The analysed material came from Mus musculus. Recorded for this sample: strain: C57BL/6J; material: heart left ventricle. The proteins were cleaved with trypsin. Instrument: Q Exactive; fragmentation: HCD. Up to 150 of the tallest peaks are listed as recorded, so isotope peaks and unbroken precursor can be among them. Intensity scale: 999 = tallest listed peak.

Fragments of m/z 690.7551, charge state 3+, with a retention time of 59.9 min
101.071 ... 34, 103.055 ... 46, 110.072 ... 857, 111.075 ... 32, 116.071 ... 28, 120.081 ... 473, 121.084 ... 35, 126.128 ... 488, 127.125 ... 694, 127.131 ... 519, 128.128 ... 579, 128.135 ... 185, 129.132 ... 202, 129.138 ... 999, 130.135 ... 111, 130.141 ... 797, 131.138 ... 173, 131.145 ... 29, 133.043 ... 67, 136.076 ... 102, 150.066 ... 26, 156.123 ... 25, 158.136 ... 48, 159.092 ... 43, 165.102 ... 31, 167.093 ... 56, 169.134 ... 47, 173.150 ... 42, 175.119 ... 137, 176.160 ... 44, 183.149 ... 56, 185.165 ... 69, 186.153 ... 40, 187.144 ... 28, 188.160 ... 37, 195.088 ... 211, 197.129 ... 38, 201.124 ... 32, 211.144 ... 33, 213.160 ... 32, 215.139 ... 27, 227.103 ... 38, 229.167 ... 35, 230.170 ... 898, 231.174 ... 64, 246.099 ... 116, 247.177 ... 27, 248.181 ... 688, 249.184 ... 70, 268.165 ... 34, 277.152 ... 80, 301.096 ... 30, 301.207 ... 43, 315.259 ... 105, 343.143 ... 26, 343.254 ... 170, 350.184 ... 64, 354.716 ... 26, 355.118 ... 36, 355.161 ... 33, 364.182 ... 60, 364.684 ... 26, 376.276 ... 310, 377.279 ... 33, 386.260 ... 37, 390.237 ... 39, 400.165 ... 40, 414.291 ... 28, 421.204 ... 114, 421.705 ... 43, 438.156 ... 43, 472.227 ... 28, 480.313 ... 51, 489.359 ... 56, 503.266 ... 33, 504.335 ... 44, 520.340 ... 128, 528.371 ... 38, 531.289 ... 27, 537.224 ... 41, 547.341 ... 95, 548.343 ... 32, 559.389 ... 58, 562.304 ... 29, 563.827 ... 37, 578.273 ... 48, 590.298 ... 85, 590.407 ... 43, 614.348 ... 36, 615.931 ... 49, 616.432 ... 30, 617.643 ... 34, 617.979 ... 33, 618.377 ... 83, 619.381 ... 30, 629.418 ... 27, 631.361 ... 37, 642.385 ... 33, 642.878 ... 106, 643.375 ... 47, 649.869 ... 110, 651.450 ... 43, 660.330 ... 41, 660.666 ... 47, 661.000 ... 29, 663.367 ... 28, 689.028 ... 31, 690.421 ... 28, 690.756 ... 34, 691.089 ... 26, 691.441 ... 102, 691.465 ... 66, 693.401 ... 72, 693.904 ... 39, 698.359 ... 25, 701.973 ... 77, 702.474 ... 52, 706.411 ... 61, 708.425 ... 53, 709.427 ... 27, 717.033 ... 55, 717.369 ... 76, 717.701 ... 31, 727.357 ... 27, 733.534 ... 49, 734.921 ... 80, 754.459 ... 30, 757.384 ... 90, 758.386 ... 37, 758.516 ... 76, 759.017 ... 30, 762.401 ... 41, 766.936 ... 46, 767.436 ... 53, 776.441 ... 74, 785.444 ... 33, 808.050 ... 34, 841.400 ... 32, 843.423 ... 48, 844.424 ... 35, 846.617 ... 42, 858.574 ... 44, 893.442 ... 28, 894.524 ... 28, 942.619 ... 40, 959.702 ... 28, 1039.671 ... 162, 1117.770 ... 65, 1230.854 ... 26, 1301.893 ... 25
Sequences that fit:
1. HGC[+57.0215]TVLTALGTILK[+229.1629]K[+229.1629] | firm
Share of listed intensity explained: 56% | Bonds covered: 12 of 14 | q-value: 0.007 | Protein match: Myoglobin (Mb, P04247) | Location: 65-79 | Protein's organism: Mus musculus | Measured neutral mass: 2069.243 Da | Order taken from the database: H1-G2, G10-T11
Peak labels: 376.28 [y1], 733.53 [y2], 846.62 [y3], 959.70 [y4], 1117.77 [y6], 559.39 [y6^2+], 1230.85 [y7], 615.93 [y7^2+], 1301.89 [y8], 651.45 [y8^2+], 701.97 [y9^2+], 758.52 [y10^2+], 808.05 [y11^2+], 858.57 [y12^2+], 195.09 [b2], 355.12 [b3], 438.16 [b4-H2O], 537.22 [b5-H2O], 167.09 [a2], 690.76 [p^3+], 110.07 [imm H], 133.04 [imm C(cam)], 230.17 [cleaved tag], 126.13 [tag reporter], 127.13 [tag reporter], 127.13 [tag reporter], 128.13 [tag reporter], 128.14 [tag reporter], 129.13 [tag reporter], 129.14 [tag reporter], 130.14 [tag reporter], 130.14 [tag reporter], 131.14 [tag reporter], 131.15 [tag reporter], 111.08 [imm H 13C], 231.17 [cleaved tag 13C], 377.28 [y1 13C], 616.43 [y7^2+ 13C], 691.09 [p^3+ 13C], 702.47 [y9^2+ 13C], 759.02 [y10^2+ 13C]